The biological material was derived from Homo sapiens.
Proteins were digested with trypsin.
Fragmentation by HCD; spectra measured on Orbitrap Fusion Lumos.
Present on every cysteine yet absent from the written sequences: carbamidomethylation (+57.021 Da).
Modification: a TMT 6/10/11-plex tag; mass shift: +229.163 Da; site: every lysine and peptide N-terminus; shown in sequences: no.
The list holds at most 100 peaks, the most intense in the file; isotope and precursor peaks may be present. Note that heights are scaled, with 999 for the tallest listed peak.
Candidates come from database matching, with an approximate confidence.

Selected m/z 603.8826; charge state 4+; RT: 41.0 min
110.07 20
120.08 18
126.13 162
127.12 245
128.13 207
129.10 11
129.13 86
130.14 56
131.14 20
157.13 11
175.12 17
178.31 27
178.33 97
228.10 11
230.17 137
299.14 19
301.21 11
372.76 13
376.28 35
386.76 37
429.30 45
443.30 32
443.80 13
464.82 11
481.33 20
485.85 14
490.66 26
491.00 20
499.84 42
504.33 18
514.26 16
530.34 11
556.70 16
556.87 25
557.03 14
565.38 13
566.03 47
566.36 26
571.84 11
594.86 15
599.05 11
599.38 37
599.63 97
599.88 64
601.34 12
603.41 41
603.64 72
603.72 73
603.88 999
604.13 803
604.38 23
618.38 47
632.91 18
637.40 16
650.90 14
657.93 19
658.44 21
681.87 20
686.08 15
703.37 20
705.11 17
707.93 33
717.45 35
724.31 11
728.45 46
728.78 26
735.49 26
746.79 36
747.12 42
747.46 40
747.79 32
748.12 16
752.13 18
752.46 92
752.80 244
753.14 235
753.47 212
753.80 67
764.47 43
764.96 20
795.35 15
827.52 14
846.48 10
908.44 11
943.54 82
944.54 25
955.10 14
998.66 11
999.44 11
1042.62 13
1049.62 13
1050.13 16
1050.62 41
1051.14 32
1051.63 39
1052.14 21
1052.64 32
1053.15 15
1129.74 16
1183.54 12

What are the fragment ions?
126.13 is tag reporter, 127.12 is tag reporter, 128.13 is tag reporter, 129.13 is tag reporter, 130.14 is tag reporter, 131.14 is tag reporter, 230.17 is tag ion, 301.21 is b_1, 376.28 is y_1, 386.76 is b_3^2, 443.30 is b_4^2, 443.80 is b_4^2 iso1, 490.66 is b_7^3, 491.00 is b_7^3 iso1, 499.84 is b_5^2, 504.33 is y_2, 556.87 is b_6^2, 566.03 is b_9^3, 566.36 is b_9^3 iso1, 599.05 is b_10^3, 599.38 is precursor-18^4, 599.63 is precursor-17^4, 599.88 is precursor-17^4 iso1, 603.88 is precursor^4, 604.13 is precursor^4 iso1, 618.38 is y_3, 650.90 is y_7^2, 707.93 is y_8^2, 717.45 is y_4, 735.49 is b_7^2, 764.47 is y_9^2, 846.48 is y_5, 943.54 is y_6, 944.54 is y_6 iso1, 955.10 is b_11^2

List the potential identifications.
AKNILNKPEVNQK
Probability correct: 99%